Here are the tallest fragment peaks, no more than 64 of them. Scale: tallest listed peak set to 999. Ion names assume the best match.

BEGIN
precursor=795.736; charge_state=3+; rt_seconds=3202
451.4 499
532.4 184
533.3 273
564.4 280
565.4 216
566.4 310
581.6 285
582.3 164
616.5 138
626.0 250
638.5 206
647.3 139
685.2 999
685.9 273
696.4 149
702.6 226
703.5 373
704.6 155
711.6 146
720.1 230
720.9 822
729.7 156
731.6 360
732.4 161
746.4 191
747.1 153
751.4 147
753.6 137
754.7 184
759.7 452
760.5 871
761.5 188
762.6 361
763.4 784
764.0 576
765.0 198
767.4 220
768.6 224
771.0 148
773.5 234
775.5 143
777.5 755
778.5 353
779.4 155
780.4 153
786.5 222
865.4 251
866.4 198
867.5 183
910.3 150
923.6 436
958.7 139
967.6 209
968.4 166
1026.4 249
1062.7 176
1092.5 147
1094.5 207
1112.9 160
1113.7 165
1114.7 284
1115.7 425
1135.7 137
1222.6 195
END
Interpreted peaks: {"y1": 451.4, "y2": 566.4, "y3": 703.5, "y7^2": 582.3, "y8^2": 626.0, "y10^2": 731.6, "b3": 647.3, "b4": 760.5, "b5": 923.6, "b7": 1135.7, "b8": 1222.6, "b11-18^2": 767.4, "y3+i": 704.6, "b4+i": 761.5}
Proposed sequence: (+304.21)-DQVIYPDSVDDMHDK(+304.21)
Probability correct: 99%
Lower-ranked matches: none
Formula: C91[13C]14H163N21[15N]4O35S; Monoisotopic mass: 2384.1815 Da; Bonds covered: 8 of 14; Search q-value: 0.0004; Organism: Homo sapiens; Measured neutral mass: 2384.186 Da

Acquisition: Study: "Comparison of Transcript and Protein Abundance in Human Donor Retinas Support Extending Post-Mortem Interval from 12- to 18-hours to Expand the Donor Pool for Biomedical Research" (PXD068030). The origin of the sample is Homo sapiens. The protease here was trypsin. Peptides were fragmented with CID and the spectra were recorded on Orbitrap Eclipse. Fragment m/z values are accurate only to about 0.5.